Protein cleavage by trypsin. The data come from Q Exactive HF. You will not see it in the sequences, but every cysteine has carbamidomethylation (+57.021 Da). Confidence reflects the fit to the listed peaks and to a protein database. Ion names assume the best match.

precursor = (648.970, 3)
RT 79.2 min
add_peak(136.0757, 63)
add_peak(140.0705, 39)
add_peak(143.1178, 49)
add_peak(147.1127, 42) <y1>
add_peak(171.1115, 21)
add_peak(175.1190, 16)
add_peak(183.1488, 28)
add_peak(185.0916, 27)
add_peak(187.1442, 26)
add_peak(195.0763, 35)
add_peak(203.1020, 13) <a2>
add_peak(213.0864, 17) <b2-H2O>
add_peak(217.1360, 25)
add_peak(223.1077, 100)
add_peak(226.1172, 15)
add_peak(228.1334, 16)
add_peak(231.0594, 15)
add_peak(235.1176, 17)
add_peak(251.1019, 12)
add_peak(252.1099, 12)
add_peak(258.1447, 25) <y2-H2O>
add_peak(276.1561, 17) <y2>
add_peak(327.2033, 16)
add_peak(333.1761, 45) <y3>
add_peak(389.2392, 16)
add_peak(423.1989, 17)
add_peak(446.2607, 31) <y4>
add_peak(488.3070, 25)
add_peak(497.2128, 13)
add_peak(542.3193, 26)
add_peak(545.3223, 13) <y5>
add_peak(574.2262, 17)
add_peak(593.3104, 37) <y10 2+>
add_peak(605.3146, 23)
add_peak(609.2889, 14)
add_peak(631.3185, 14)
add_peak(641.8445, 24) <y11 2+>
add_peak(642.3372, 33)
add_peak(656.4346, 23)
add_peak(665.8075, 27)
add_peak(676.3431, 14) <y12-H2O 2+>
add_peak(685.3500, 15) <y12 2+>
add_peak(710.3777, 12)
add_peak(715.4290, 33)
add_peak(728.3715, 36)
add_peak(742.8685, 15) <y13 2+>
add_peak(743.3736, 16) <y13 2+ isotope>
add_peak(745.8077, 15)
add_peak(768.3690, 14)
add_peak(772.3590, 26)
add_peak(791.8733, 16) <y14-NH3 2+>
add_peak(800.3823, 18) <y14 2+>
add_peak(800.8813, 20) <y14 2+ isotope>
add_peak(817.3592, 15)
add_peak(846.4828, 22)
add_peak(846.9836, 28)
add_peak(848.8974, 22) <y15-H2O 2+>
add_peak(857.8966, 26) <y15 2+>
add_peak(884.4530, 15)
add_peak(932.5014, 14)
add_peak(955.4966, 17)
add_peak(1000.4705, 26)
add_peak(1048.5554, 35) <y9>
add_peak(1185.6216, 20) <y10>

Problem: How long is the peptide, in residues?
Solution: It has 17 residues.

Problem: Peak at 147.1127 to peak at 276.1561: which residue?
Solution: A residue mass of 129.0426, that of glutamate (E), matches the observed gap of 129.0434.

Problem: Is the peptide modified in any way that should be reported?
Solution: No, none to report.

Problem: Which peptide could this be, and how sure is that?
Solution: ETDDDSPHFQVEVIGEK
Certainty: 0.90
Another precursor seems to contribute: SYGEHVVLDKVNIVIEK [z=3] - 251.1019 = b2; 389.2392 = y3; 488.3070 = y4; 574.2262 = b5; 715.4290 = y6; 772.3590 = b7; 1000.4705 = b9